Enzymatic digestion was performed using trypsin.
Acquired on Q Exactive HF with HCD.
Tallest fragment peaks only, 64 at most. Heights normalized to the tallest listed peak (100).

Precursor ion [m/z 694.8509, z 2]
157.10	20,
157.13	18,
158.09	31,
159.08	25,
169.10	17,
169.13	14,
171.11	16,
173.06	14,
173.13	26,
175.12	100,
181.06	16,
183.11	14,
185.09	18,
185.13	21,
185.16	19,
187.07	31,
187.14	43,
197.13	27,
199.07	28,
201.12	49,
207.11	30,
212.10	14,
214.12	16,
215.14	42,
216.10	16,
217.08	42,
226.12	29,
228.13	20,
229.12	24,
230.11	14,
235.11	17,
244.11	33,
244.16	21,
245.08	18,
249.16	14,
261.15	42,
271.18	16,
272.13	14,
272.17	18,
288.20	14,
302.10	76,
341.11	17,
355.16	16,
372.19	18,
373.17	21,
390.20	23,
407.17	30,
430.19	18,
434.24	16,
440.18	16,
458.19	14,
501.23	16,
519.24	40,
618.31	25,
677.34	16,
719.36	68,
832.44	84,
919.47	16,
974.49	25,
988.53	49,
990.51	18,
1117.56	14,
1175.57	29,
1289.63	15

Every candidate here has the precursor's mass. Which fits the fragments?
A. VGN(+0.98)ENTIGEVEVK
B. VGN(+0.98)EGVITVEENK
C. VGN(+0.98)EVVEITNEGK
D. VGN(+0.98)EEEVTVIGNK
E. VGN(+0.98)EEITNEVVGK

It is B, VGN(+0.98)EGVITVEENK.

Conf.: 0.99
What each peak is: y2 (261.15); y3 (390.20); y4 (519.24); y5 (618.31); y6 (719.36); y7 (832.44); y9 (988.53); y10 (1117.56); y12 (1289.63); b2 (157.10); b3 (272.13); b5 (458.19); y3-H2O (372.19); y3-NH3 (373.17); y4-H2O (501.23); b5-H2O (440.18); a5 (430.19); internal-GN(+0.98)E (302.10)